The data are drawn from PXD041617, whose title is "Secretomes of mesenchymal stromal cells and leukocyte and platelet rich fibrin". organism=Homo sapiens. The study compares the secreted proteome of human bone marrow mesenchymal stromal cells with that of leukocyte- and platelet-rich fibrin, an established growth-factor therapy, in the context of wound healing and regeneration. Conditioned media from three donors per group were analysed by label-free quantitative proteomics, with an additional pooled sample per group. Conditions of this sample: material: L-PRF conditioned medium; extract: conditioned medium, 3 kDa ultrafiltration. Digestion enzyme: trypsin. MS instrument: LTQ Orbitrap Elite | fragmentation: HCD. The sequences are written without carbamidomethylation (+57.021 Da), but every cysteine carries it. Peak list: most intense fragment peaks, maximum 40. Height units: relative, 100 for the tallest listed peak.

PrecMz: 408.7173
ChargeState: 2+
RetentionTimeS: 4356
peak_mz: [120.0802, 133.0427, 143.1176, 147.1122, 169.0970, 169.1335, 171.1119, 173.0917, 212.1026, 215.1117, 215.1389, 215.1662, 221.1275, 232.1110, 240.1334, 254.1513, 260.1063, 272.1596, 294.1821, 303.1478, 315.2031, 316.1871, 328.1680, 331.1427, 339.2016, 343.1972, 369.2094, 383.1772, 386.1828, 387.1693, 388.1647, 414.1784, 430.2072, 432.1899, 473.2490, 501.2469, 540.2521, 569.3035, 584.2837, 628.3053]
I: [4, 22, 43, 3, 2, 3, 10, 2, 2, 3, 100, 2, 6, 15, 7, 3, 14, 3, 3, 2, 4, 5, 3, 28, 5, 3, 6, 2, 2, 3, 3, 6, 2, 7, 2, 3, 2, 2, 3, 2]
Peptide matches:
1. GLCVATPV, probability 0.98
Chemical formula: C35H61N9O11S
Monoisotopic mass: 815.4211 Da
Precursor mass error: -1.3 ppm
Intensity explained: 79%
Backbone bonds with an ion: 5 of 7
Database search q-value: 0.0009
Stretches of unproven order: G1-L2, P7-V8
Explained peaks:
215.1389,y2
316.1871,y3
171.1119,b2
331.1427,b3
430.2072,b4
501.2469,b5
369.2094,y4-H2O
628.3053,y6-H2O
584.2837,b6-H2O
143.1176,a2
303.1478,a3
473.2490,a5
173.0917,int. AT
232.1110,int. CV-CO
254.1513,int. VAT-H2O
260.1063,int. CV
272.1596,int. VAT
432.1899,int. CVAT
133.0427,imm C(cam)